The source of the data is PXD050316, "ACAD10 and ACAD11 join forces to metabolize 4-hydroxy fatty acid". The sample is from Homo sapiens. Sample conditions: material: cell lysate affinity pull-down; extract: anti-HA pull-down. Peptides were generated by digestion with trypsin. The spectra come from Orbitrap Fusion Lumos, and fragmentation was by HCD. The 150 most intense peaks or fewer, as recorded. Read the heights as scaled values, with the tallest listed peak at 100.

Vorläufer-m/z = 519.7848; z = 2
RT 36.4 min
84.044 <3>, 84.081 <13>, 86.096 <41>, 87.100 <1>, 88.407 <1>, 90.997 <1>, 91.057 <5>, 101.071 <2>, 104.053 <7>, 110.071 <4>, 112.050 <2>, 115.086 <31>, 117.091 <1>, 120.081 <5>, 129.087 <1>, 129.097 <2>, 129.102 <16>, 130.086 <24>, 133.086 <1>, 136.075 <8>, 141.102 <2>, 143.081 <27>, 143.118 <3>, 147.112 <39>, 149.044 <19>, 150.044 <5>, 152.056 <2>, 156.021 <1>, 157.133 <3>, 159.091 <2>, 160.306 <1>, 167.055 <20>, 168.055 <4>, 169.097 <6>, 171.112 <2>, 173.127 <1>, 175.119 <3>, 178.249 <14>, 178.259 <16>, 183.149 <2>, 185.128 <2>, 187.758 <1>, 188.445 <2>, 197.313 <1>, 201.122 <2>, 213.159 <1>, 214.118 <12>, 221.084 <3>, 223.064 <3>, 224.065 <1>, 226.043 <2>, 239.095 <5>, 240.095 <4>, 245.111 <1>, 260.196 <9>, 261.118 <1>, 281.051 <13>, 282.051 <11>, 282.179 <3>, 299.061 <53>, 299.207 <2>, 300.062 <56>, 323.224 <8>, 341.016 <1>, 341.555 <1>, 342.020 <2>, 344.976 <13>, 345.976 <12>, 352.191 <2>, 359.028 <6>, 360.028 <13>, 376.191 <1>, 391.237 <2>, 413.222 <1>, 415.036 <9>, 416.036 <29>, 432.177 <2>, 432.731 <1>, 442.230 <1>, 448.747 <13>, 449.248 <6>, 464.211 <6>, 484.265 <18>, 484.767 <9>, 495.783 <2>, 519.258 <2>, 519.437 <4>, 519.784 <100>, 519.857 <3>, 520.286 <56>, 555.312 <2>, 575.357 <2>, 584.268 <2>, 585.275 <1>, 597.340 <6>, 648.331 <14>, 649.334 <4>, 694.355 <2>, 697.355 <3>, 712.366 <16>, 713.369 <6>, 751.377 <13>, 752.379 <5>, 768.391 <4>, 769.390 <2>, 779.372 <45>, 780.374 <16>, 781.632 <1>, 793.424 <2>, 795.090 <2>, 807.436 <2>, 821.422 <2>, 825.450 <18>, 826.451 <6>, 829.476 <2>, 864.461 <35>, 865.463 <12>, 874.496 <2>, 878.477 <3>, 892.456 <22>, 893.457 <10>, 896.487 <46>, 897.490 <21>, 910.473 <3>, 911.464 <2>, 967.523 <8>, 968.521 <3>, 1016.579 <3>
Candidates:
* AAALDIAMIK + a sodium ion in place of a proton (+21.982 Da) (site open), probability 90%
Protein: Acyl-CoA dehydrogenase family member 10 (ACAD10, Q6JQN1)
Residues: 988-997
Annotation: 84.081 Imm-K-NH3; 86.096 Imm-L/I; 87.100 Imm-L/I isotope; 104.053 Imm-M; 115.086 a(2)+; 129.102 y(1)-H2O+; 130.086 y(1)-NH3+; 143.081 b(2)+; 147.112 y(1)+; 157.133 int(AL-CO); 185.128 int(AL); 214.118 b(3)+; 260.196 y(2)+; 391.237 y(3)+; 448.747 y(8)++; 449.248 y(8)++ isotope; 464.211 b(5)+; 484.265 y(9)++; 484.767 y(9)++ isotope; 519.784 precursor++; 520.286 precursor++ isotope; 575.357 y(5)+; 648.331 b(7)+; 649.334 b(7)+ isotope; 694.355 y(6)-H2O+; 712.366 y(6)+; 713.369 y(6)+ isotope; 751.377 a(8)+; 752.379 a(8)+ isotope; 779.372 b(8)+; 780.374 b(8)+ isotope; 807.436 y(7)-H2O+; 825.450 y(7)+; 826.451 y(7)+ isotope; 864.461 a(9)+; 865.463 a(9)+ isotope; 878.477 y(8)-H2O+; 892.456 b(9)+; 893.457 b(9)+ isotope; 896.487 y(8)+; 897.490 y(8)+ isotope; 967.523 y(9)+; 968.521 y(9)+ isotope